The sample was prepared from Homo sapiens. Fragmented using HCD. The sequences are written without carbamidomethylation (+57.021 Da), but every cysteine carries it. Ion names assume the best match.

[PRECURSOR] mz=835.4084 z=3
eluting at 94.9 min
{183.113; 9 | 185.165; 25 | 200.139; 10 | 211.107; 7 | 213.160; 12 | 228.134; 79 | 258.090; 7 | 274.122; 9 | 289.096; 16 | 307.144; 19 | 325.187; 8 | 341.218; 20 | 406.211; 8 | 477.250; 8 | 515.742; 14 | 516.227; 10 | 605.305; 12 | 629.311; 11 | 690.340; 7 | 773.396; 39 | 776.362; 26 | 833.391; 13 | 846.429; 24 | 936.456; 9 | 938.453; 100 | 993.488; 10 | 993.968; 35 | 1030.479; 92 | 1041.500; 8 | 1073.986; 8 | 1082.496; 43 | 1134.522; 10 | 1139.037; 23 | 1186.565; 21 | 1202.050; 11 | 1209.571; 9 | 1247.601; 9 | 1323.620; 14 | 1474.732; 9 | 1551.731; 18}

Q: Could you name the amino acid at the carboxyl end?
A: That is lysine (K).

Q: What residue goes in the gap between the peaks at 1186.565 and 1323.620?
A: For a gap of 137.055, the match is histidine (H), with residue mass 137.059.

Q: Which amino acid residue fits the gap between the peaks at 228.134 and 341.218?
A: The residue matching the gap of 113.084 is leucine or isoleucine (L/I), residue mass 113.084.

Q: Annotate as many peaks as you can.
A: 938.453 y18^2, 1030.479 y10, 228.134 b2, 1082.496 y20^2, 773.396 y8, 993.968 y19-17^2, 776.362 y15^2, 1139.037 y21^2, 1186.565 y12, 341.218 b3, 307.144 y2, 1551.731 y15, 289.096 CQ internal, 515.742 y10^2, 1323.620 y13, 833.391 y16^2, 605.305 y6, 629.311 b5, 200.139 a2, 516.227 NICQ internal, 274.122 IC internal, 936.456 b8-17, 1474.732 b13, 477.250 y4, 1041.500 b20-17^2, 406.211 y3, 325.187 PLN internal, 1073.986 y20-17^2, 211.107 b2-17, 690.340 PLNPMH internal, 258.090 PC internal

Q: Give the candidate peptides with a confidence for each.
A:
1) INICQPLNPMHGVPCPAGAAVCK: 99%